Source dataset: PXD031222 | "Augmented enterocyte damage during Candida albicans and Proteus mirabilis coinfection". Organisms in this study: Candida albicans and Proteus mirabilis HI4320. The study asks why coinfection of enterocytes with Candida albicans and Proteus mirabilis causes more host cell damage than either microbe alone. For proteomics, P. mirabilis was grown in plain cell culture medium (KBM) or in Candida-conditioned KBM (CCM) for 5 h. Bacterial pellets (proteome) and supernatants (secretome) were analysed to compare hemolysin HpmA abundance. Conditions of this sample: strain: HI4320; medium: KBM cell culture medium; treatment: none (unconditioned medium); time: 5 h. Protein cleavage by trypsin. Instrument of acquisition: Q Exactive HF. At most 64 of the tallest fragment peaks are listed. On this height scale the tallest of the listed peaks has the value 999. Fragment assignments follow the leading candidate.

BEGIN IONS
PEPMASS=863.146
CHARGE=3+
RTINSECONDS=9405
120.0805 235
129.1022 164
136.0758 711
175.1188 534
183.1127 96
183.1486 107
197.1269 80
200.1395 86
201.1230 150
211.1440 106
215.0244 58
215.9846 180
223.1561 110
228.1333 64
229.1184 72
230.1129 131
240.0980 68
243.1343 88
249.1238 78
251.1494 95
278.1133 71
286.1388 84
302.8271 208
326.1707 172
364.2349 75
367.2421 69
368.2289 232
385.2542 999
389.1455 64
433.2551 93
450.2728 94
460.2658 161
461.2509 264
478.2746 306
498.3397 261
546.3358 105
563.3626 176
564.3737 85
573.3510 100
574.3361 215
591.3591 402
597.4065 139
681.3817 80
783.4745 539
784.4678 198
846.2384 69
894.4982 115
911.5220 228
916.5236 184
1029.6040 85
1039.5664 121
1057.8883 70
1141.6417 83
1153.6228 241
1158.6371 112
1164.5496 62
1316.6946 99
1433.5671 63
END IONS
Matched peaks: 175.1188 (y1 +R), 385.2542 (y3 +PL), 498.3397 (y4 +I), 597.4065 (y5 +V), 783.4745 (y7 +GE), 911.5220 (y8 +Q), 1153.6228 (y10 +NQ), 1316.6946 (y11 +Y), 228.1333 (b2 +QV), 478.2746 (b4 +LH), 591.3591 (b5 +I), 916.5236 (b8 +PLD), 1029.6040 (b9 +I), 1158.6371 (b10 +E), 367.2421 (y3-H2O), 368.2289 (y3-NH3), 894.4982 (y8-NH3), 460.2658 (b4-H2O), 461.2509 (b4-NH3), 573.3510 (b5-H2O), 574.3361 (b5-NH3), 784.4678 (b7-NH3), 200.1395 (a2), 563.3626 (a5), 183.1486 (int IP-CO), 201.1230 (int LD-CO), 211.1440 (int IP), 223.1561 (int LH-CO), 229.1184 (int LD), 243.1343 (int IE), 251.1494 (int LH), 278.1133 (int YN), 286.1388 (int GEV), 326.1707 (int PLD), 364.2349 (int LHI), 681.3817 (int PLDIEL), 136.0758 (imm. Y)
Top candidate: QVLHIPLDIELYNQQGEVIPLR
Confidence in the match: 99%
Modified residues: none | Backbone bonds with an ion: 14 of 21 | Protein: Aminopeptidase N (pepN, B4EVC1) | Residues: 479-500